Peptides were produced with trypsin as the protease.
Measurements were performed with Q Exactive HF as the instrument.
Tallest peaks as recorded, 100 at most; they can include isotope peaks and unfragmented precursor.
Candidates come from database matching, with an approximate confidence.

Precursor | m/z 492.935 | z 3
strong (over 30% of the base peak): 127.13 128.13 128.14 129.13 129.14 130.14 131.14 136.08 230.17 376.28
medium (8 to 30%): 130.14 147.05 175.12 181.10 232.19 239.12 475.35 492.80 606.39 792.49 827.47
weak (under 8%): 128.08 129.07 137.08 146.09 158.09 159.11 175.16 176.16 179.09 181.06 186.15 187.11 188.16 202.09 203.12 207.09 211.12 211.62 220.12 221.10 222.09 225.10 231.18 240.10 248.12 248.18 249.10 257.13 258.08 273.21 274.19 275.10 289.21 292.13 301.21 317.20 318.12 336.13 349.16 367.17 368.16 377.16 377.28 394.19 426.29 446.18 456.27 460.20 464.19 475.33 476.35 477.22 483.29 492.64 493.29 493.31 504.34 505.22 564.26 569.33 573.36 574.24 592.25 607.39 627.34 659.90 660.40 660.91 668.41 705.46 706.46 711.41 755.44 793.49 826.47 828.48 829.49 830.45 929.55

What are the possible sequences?
YQQQHSVMVK[TMT6plex]
How sure: 0.99

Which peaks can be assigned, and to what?
136.08 immonium Y | 129.13 reporter ion | 130.14 reporter ion | 128.14 reporter ion | 131.14 reporter ion | 128.13 reporter ion | 129.14 reporter ion | 127.13 reporter ion | 230.17 cleaved tag | 376.28 y1 | 130.14 reporter ion | 475.35 y2 | 606.39 y3 | 792.49 y5 | 705.46 y4 | 225.10 internal HS | 377.28 y1 M+1 | 137.08 immonium Y M+1 | 292.13 b2 | 231.18 cleaved tag M+1 | 257.13 internal QQ | 159.11 internal SV-CO | 607.39 y3 M+1 | 275.10 b2-NH3 | 207.09 internal HS-H2O | 793.49 y5 M+1 | 476.35 y2 M+1 | 187.11 internal SV | 456.27 y6-H2O++ | 706.46 y4 M+1 | 929.55 y6 | 394.19 internal QQH

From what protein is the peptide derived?
Peroxisomal biogenesis factor 19 (Pex19, Q8VCI5), residues 218 to 227.

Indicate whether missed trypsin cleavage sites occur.
The peptide contains none.

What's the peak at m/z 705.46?
m/z: 705.46 | Ion: y4 | Description: the last 4 residues (VMVK), charge 1+

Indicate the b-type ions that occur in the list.
b2.